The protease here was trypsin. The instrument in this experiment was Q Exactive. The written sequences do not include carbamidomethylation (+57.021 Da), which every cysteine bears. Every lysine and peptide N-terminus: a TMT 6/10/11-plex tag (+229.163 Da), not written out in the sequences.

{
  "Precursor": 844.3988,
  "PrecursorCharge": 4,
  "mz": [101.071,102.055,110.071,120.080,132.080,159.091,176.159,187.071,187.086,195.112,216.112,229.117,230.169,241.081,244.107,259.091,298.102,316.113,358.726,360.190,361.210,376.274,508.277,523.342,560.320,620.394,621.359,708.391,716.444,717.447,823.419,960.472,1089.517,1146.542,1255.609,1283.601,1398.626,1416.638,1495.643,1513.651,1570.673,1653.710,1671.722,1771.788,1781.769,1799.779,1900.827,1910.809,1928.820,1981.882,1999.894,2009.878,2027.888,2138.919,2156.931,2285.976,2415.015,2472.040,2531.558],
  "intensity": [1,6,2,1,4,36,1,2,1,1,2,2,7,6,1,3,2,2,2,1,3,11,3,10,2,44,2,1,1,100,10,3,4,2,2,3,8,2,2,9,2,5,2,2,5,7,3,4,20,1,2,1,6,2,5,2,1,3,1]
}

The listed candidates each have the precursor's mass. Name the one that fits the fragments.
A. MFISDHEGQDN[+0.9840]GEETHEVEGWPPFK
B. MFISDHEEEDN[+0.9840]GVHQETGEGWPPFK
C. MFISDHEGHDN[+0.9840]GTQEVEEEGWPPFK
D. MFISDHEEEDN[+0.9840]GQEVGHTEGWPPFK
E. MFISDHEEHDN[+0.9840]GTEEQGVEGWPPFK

C = MFISDHEGHDN[+0.9840]GTQEVEEEGWPPFK.

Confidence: 99%
Fragment ions: imm(Q) at 101.071, imm(E) at 102.055, imm(H) at 110.071, imm(F) at 120.080, imm(W) at 159.091, int(EG) at 187.071, int(PP) at 195.112, int(GW-CO) at 216.112, int(EV) at 229.117, whole tag at 230.169, int(EE-H2O) at 241.081, int(GW) at 244.107, int(EE) at 259.091, int(EEG-H2O) at 298.102, int(EEG) at 316.113, b1 at 361.210, y1 at 376.274, b2 at 508.277, y2 at 523.342, y3 at 620.394, b3 at 621.359, b4 at 708.391, y4 at 717.447, b5 at 823.419, b6 at 960.472, b7 at 1089.517, b8 at 1146.542, a9 at 1255.609, b9 at 1283.601, b10 at 1398.626, b11-H2O at 1495.643, b11 at 1513.651, b12 at 1570.673, b13-H2O at 1653.710, b13 at 1671.722, a14 at 1771.788, b14-H2O at 1781.769, b14 at 1799.779, a15 at 1900.827, b15-H2O at 1910.809, b15 at 1928.820, a16 at 1999.894, b16-H2O at 2009.878, b16 at 2027.888, b17-H2O at 2138.919, b17 at 2156.931, b18 at 2285.976, b19 at 2415.015, b20 at 2472.040